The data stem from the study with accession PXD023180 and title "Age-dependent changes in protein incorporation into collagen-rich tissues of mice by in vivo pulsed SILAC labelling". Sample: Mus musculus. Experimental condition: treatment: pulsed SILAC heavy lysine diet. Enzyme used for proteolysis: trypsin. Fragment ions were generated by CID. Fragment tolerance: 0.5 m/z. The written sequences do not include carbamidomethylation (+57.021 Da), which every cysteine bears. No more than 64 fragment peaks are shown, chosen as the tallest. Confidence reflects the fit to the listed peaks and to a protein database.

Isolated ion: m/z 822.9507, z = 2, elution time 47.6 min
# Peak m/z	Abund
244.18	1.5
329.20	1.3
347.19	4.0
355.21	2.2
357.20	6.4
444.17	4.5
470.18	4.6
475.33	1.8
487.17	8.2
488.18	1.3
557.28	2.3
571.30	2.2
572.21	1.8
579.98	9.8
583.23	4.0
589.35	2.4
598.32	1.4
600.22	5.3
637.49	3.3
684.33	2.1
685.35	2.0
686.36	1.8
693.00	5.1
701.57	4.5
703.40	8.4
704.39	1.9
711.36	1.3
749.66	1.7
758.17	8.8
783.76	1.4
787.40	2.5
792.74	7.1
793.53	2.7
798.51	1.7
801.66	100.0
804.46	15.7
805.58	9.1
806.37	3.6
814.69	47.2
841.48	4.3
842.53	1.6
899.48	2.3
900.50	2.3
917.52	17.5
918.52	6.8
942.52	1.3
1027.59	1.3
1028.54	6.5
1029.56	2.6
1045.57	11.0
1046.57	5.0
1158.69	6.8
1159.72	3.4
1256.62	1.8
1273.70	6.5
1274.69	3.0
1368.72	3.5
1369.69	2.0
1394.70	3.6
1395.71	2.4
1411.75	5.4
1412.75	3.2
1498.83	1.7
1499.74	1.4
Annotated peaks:
| m/z | ion |
|---|---|
| 347.19 | y3 +ISK |
| 475.33 | y4 +K |
| 589.35 | y5 +N |
| 703.40 | y6 +N |
| 804.46 | y7 +T |
| 917.52 | y8 +L |
| 1045.57 | y9 +Q |
| 1158.69 | y10 +L |
| 579.98 | y10^2+ |
| 1273.70 | y11 +D |
| 637.49 | y11^2+ |
| 701.57 | y12^2+ +Q |
| 758.17 | y13^2+ +L |
| 487.17 | b4 |
| 600.22 | b5 +L |
| 841.48 | b7 +QL |
| 942.52 | b8 +T |
| 1411.75 | b12 |
| 1498.83 | b13 +S |
| 787.40 | y7-NH3 |
| 899.48 | y8-H2O |
| 1027.59 | y9-H2O |
| 355.21 | b3-NH3 |
| 470.18 | b4-NH3 |
| 583.23 | b5-NH3 |
| 711.36 | b6-NH3 |
| 1394.70 | b12-NH3 |
| 488.18 | b4 isotope |
| 704.39 | y6 isotope |
| 805.58 | y7 isotope |
| 842.53 | b7 isotope |
| 918.52 | y8 isotope |
| 1046.57 | y9 isotope |
| 1159.72 | y10 isotope |
| 1274.69 | y11 isotope |
| 1395.71 | b12-NH3 isotope |
| 1412.75 | b12 isotope |
| 1499.74 | b13 isotope |
Likeliest peptide: [Carbamyl]-SLQDLQLTNNKISK, probability 85%
PTMs: carbamylation on the N-terminus; Elemental formula: C69H121N21O25; Monoisotopic mass: 1643.8842 Da; Precursor error: +1.6 ppm; Matched intensity: 46%; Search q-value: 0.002; Source protein: Lumican (Lum, P51885); Residues: 138-151; Taxon: Mus musculus; Residues whose order the peaks leave open: none